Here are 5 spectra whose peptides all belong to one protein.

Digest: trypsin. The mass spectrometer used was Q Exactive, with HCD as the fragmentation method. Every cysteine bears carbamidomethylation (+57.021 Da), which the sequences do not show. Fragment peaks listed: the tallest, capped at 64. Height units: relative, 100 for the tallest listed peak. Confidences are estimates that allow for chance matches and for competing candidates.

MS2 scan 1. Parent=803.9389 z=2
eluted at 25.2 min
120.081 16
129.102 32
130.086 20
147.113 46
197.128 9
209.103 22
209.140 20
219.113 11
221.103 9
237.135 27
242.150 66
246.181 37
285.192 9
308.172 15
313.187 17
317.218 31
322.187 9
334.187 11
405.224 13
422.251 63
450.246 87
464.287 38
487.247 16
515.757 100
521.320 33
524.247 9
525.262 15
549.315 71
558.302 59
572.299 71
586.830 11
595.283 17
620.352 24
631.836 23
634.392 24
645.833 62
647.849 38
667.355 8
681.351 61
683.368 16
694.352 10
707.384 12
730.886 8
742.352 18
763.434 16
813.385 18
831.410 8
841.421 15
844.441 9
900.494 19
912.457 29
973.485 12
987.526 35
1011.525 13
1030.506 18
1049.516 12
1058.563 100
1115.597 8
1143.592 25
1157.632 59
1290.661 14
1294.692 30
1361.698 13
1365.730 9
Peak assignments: 147.113 y1, 246.181 y2, 317.218 y3, 464.287 y4, 634.392 y6, 763.434 y7, 900.494 y8, 987.526 y9, 1058.563 y10, 1157.632 y11, 1294.692 y12, 647.849 y12++, 1365.730 y13, 683.368 y13++, 242.150 b3, 313.187 b4, 450.246 b5, 549.315 b6, 620.352 b7, 707.384 b8, 844.441 b9, 973.485 b10, 487.247 b10++, 1030.506 b11, 515.757 b11++, 1143.592 b12, 572.299 b12++, 1290.661 b13, 645.833 b13++, 1361.698 b14, 681.351 b14++, 730.886 b15++, 129.102 y1-H2O, 130.086 y1-NH3, 285.192 a4, 422.251 a5, 521.320 a6, 1115.597 a12, 209.103 int. AH, 209.140 int. HV-CO, 219.113 int. FA, 237.135 int. HV, 308.172 int. AHV, 322.187 int. LAH, 120.081 immonium F
Top hit: GALAHVASHEGIFAVK, probability 99%

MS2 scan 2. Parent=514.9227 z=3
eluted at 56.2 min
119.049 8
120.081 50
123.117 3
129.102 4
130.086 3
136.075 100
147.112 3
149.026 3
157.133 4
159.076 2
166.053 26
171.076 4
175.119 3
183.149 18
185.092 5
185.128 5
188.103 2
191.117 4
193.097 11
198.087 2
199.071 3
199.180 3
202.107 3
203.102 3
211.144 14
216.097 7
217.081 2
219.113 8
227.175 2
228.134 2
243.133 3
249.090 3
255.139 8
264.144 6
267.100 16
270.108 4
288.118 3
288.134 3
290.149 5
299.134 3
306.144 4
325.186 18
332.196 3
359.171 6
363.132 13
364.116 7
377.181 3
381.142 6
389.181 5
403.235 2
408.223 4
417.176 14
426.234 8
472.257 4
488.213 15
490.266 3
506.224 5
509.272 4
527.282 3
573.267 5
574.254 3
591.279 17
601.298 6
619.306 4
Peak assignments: 166.053 y1, 267.100 y2, 381.142 y3, 591.279 y5, 217.081 b2, 288.118 b3, 506.224 b5, 619.306 b6, 203.102 y2-CH4SO, 249.090 y2-H2O, 363.132 y3-H2O, 364.116 y3-NH3, 527.282 y5-CH4SO, 573.267 y5-H2O, 574.254 y5-NH3, 199.071 b2-H2O, 270.108 b3-H2O, 417.176 b4-H2O, 488.213 b5-H2O, 601.298 b6-H2O, 157.133 int. AL-CO, 159.076 int. SA, 183.149 int. PI-CO, 185.128 int. AL, 188.103 int. NT-CO, 191.117 int. AF-CO, 198.087 int. NT-H2O, 199.180 int. LL-CO, 211.144 int. PI, 216.097 int. NT, 219.113 int. AF, 227.175 int. LL, 228.134 int. IN, 288.134 int. SAF-H2O, 290.149 int. AFA, 306.144 int. SAF, 325.186 int. PIN, 332.196 int. FAL, 377.181 int. SAFA, 403.235 int. AFAL, 426.234 int. PINT, 120.081 immonium F, 136.075 immonium Y
Top hit: ESAFALLGYPINTM[Oxidation], probability 99%

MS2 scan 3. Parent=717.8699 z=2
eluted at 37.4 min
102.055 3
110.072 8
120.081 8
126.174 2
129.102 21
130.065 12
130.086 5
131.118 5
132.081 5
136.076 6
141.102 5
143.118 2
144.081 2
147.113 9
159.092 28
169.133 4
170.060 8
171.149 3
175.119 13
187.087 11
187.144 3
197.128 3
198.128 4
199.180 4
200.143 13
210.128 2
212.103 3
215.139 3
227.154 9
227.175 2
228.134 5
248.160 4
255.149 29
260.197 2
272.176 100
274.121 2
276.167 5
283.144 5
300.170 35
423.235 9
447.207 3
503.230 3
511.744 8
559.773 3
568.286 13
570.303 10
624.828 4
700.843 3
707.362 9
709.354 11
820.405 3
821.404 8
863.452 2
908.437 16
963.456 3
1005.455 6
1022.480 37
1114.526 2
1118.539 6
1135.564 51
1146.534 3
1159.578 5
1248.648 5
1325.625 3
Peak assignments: 175.119 y1, 276.167 y2, 423.235 y3, 570.303 y4, 707.362 y5, 821.404 y6, 908.437 y7, 1022.480 y8, 511.744 y8++, 1135.564 y9, 568.286 y9++, 1248.648 y10, 624.828 y10++, 300.170 b2, 1159.578 b9, 1005.455 y8-NH3, 503.230 y8-NH3++, 1118.539 y9-NH3, 559.773 y9-NH3++, 272.176 a2, 709.354 parent-NH3++, 199.180 int. II-CO, 227.175 int. II, 228.134 int. IN, 110.072 immonium H, 120.081 immonium F, 159.092 immonium W
Top hit: WIINSNHFFTR, probability 99%

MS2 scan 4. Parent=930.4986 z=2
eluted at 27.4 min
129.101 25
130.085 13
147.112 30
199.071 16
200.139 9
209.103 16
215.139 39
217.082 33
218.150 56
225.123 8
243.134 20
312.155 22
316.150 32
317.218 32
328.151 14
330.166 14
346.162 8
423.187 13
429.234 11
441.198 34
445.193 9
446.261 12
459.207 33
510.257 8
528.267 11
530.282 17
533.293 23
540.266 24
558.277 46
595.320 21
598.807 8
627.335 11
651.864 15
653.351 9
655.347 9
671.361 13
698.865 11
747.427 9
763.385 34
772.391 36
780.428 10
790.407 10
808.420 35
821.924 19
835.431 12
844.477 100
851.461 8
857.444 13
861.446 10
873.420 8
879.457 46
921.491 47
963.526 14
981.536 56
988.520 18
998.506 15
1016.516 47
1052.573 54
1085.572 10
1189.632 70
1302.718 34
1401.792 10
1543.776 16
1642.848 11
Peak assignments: 147.112 y1, 218.150 y2, 317.218 y3, 446.261 y4, 533.293 y5, 747.427 y7, 844.477 y8, 981.536 y9, 1052.573 y10, 1189.632 y11, 595.320 y11++, 1302.718 y12, 651.864 y12++, 1401.792 y13, 243.134 b2, 330.166 b3, 459.207 b4, 558.277 b5, 671.361 b6, 808.420 b7, 879.457 b8, 1016.516 b9, 1543.776 b14, 772.391 b14++, 1642.848 b15, 821.924 b15++, 857.444 b16++, 129.101 y1-H2O, 130.085 y1-NH3, 200.139 y2-H2O, 429.234 y4-NH3, 963.526 y9-H2O, 225.123 b2-H2O, 312.155 b3-H2O, 441.198 b4-H2O, 540.266 b5-H2O, 653.351 b6-H2O, 790.407 b7-H2O, 861.446 b8-H2O, 998.506 b9-H2O, 598.807 b11-H2O++, 655.347 b12-H2O++, 698.865 b13-H2O++, 763.385 b14-H2O++, 215.139 a2, 530.282 a5, 780.428 a7, 851.461 a8, 988.520 a9, 921.491 parent-H2O++, 199.071 int. SE-H2O, 209.103 int. HA, 217.082 int. SE, 316.150 int. SEV, 346.162 int. HAH, 528.267 int. PTLSE, 627.335 int. PTLSEV
Top hit: ELSEVIHAHPTLSEVAK, probability 99%

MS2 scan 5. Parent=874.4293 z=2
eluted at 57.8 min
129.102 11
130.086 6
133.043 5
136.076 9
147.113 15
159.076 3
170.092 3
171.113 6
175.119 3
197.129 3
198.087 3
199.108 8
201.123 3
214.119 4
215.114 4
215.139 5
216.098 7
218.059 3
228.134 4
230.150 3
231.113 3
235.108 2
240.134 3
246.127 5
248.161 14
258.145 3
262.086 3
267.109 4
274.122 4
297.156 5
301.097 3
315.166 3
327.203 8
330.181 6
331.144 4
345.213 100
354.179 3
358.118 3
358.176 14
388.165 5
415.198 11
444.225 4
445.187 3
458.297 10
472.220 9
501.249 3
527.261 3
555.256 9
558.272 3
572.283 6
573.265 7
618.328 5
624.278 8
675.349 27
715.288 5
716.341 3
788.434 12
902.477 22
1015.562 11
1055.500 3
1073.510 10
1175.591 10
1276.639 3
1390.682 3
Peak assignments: 147.113 y1, 248.161 y2, 345.213 y3, 458.297 y4, 618.328 y5, 675.349 y6, 788.434 y7, 902.477 y8, 1015.562 y9, 1175.591 y10, 1276.639 y11, 1390.682 y13, 358.176 b3, 415.198 b4, 472.220 b5, 573.265 b6, 1073.510 b10, 129.102 y1-H2O, 130.086 y1-NH3, 230.150 y2-H2O, 327.203 y3-H2O, 555.256 b6-H2O, 715.288 b7-H2O, 1055.500 b10-H2O, 231.113 a2, 330.181 a3, 444.225 a5, 159.076 int. GT, 171.113 int. LG, 198.087 int. GGT-H2O, 199.108 int. PT, 214.119 int. VGG, 216.098 int. GGT, 218.059 int. GC, 228.134 int. LN, 246.127 int. CL-CO, 262.086 int. TC, 274.122 int. CL, 315.166 int. VGGT, 331.144 int. LGC, 388.165 int. CLN, 445.187 int. NLGC, 501.249 int. CLNL, 133.043 immonium C(cam)
Top hit: [Gln->pyro-Glu]-QFVGGTCLNLGCIPTK, probability 99%

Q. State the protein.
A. Dihydrolipoyl dehydrogenase (lpdA, B5Y9P9, Coprothermobacter proteolyticus).

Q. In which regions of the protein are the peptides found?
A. QFVGGTCLNLGCIPTK (32-47), WIINSNHFFTR (150-160), GALAHVASHEGIFAVK (305-320), ELSEVIHAHPTLSEVAK (424-440), ESAFALLGYPINTM (441-454).

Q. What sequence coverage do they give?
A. 74/454 residues (16%).